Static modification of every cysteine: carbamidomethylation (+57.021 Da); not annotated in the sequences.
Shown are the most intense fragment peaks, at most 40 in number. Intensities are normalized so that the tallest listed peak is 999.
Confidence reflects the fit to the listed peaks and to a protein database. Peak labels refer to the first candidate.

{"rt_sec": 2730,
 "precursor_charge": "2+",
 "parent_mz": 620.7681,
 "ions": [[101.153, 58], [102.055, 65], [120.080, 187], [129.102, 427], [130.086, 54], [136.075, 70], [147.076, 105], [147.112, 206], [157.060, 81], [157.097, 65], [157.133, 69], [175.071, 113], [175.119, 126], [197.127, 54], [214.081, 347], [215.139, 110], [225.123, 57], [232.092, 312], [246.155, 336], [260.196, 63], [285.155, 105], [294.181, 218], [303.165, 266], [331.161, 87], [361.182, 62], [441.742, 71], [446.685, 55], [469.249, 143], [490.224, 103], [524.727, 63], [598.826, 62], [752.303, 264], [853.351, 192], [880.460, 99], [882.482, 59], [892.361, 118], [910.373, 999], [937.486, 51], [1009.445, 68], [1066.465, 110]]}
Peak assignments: y1 at 175.119 | y2 at 246.155 | y3 at 361.182 | y4 at 490.224 | y6 at 752.303 | y7 at 853.351 | y8 at 910.373 | y9 at 1009.445 | y10 at 1066.465 | b2 at 175.071 | b3 at 232.092 | b4 at 331.161 | y8-18 at 892.361 | y8-18^2 at 446.685 | y10-18^2 at 524.727 | b2-18 at 157.060 | b3-18 at 214.081 | a2 at 147.076 | a4 at 303.165 | int(GV-28) at 129.102 | int(GV) at 157.097 | immonium E at 102.055
Leading candidate: SSGVGTMMEDAR
Probability correct: 0.99
PTMs: none
Chemical formula: C47H81N15O20S2
Theoretical neutral mass: 1239.5224 Da
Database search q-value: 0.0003
From protein: TPX2 C-terminal domain-containing protein (AXG93_517s1340, A0A176VI50)
Location: 426-437
Protein's organism: Marchantia polymorpha
Neutral mass: 1239.522 Da
Residues the ladder does not order: none

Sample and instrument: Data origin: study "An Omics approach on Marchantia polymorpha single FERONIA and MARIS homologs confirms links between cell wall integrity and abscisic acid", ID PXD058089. The material is from Marchantia polymorpha. Sample conditions: run type: fraction series; material: thallus with rhizoids; pooled conditions: Tak-1, Tak-2, Mpfer-1, Mpmri-1; extract: strong cation exchange fractionation; fraction: SCX fraction 5. Proteins were proteolysed with trypsin. Instrument = Q Exactive Plus; fragmentation = HCD.